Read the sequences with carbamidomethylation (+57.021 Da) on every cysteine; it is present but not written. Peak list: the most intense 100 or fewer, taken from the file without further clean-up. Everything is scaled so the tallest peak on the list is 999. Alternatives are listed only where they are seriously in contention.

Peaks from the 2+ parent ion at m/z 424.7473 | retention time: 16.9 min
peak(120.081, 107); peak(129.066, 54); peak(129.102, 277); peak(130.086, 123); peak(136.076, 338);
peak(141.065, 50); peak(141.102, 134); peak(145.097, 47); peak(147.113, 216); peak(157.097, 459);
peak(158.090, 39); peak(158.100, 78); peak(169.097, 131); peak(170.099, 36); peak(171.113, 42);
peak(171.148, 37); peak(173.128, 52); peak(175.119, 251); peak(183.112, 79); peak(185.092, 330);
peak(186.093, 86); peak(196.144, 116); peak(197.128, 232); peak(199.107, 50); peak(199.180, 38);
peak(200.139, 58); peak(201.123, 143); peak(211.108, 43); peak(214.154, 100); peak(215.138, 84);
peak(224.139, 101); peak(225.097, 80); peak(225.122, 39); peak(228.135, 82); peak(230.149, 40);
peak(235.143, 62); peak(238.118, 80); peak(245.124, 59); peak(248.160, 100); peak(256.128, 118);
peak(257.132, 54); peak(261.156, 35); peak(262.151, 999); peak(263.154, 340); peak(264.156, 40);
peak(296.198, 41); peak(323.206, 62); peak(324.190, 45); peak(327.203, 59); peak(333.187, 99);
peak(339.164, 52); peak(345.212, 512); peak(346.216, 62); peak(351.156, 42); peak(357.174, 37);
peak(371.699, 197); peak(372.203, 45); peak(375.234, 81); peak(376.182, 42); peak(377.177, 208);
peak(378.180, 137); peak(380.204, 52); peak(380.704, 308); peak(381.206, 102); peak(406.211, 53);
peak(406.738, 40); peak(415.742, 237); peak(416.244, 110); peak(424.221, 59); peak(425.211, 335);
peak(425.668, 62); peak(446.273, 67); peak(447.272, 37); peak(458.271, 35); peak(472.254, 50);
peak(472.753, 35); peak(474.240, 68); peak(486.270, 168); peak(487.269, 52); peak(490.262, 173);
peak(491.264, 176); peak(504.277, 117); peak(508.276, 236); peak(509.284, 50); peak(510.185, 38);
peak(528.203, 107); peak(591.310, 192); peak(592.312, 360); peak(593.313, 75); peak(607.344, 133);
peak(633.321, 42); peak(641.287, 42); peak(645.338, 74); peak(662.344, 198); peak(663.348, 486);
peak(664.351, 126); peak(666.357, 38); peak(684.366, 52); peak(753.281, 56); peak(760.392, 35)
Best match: QLVYPTK
Match confidence: very strong
Runners-up: none
PTMs: none | Elemental formula: C40H65N9O11 | Monoisotopic mass: 847.4804 Da | Precursor mass error: -0.4 ppm | Bonds covered: 5 of 6 | Residues whose order the peaks leave open: Q1-L2
Marked peaks:
345.212  y3
136.076  imm(Y)
129.102  y1-H2O
415.742  precursor-H2O++
508.276  y4
147.113  y1
490.262  y4-H2O
486.270  b4-H2O
607.344  y5
130.086  y1-NH3
504.277  b4
416.244  precursor-H2O++ iso1
224.139  b2-H2O
214.154  a2
248.160  y2
323.206  b3-H2O
346.216  y3 iso1
327.203  y3-H2O
684.366  b6-H2O
487.269  b4-H2O iso1
509.284  y4 iso1
324.190  b3-NH3
230.149  y2-H2O
225.122  b2-NH3

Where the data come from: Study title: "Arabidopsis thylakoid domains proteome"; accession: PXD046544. Sample species: Arabidopsis thaliana. Sample details: strain: Col-0; genotype: wild type; material: thylakoid stroma lamellae fraction. Enzymatic digestion was performed using trypsin. Mass spectrometer: Q Exactive. Fragmentation method: HCD.